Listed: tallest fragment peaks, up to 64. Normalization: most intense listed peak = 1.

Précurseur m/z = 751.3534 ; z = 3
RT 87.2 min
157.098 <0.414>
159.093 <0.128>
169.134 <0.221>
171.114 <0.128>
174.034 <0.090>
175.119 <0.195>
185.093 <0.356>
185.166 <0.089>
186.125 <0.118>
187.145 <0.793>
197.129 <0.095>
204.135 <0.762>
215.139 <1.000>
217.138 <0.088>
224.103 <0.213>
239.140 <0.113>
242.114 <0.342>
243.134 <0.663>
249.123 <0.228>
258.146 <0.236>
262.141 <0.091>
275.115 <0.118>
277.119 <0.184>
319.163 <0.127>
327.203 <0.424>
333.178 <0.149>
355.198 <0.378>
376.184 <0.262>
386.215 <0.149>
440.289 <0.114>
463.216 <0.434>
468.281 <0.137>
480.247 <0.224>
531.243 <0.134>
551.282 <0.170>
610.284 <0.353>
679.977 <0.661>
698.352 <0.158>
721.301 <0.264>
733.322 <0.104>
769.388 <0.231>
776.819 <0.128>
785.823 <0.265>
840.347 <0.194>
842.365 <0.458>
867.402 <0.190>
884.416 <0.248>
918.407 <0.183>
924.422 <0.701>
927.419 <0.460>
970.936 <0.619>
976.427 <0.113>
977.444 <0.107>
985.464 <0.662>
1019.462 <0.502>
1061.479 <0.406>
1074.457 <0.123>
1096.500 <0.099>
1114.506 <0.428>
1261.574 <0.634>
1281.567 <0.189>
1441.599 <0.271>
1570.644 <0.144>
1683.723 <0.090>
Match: ITPSGLLEC(cam)GYHGWAFSGDGK (0.99)
Modifications: carbamidomethylation on C9
Precursor mass error: +0.7 ppm
Explained intensity: 69%
Bond coverage: 15 of 20
Protein match: Rieske domain-containing protein (CHLRE_10g450550v5, A0A2K3DB48)
Measured neutral mass: 2251.038 Da
Order taken from the database: I1-T2, G5-L6, G10-Y11, W14-A15, G20-K21
Ion assignments:
157.10 internal PS-CO
159.09 imm. W
171.11 internal GL
185.09 internal PS
186.13 y2-H2O
187.15 a2
197.13 b2-H2O
204.14 y2
215.14 b2
224.10 internal PSG-H2O
242.11 internal PSG
243.13 internal LE
258.15 internal SGL
319.16 y3
355.20 internal PSGL
376.18 y4
463.22 y5
468.28 internal PSGLL
531.24 y10++
610.28 y6
679.98 y19+++
721.30 y13++
776.82 y14-H2O++
785.82 y14++
842.37 y15++
867.40 y8
918.41 y17-H2O++
924.42 y9
927.42 y17++
970.94 y18++
1019.46 y19++
1061.48 y10
1281.57 y12
1441.60 y13
1570.64 y14
1683.72 y15

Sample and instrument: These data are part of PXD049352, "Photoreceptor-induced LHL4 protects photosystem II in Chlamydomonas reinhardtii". The sample was sourced from Chlamydomonas reinhardtii. Proteolysis: trypsin. Spectra were acquired on Orbitrap Exploris 480.